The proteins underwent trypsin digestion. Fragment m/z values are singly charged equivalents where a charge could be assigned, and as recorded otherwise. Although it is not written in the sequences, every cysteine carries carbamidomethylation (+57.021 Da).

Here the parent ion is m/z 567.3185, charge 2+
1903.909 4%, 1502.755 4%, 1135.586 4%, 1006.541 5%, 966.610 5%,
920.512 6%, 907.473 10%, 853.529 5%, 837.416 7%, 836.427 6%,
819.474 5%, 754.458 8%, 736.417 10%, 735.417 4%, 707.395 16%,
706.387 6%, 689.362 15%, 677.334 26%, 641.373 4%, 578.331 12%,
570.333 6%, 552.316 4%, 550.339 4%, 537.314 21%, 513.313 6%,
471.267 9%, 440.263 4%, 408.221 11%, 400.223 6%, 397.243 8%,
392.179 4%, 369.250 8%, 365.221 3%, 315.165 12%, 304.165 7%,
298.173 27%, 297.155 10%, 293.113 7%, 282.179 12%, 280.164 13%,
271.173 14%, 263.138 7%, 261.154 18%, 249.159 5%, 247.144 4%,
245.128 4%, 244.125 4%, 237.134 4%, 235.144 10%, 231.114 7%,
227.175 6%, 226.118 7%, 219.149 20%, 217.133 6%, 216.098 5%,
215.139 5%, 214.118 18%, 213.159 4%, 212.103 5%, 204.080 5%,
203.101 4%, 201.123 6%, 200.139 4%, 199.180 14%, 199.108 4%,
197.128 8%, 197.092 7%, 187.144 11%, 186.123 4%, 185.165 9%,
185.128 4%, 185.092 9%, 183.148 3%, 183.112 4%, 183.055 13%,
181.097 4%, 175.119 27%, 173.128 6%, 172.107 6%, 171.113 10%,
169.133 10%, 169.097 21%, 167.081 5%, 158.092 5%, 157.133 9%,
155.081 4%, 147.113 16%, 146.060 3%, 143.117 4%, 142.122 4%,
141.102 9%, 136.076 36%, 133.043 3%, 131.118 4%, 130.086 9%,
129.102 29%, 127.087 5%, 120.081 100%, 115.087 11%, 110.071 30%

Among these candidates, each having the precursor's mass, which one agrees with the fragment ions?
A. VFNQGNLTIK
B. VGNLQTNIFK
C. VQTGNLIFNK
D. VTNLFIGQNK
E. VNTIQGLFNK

E (VNTIQGLFNK).

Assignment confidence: high
Fragment matches:
y1: 147.113
y2: 261.154
y3: 408.221
y5: 578.331
y6: 706.387
y7: 819.474
y8: 920.512
b2: 214.118
b3: 315.165
y1-18: 129.102
y1-17: 130.086
y2-17: 244.125
y6-17: 689.362
b2-17: 197.092
b3-18: 297.155
a2: 186.123
Imm-F: 120.081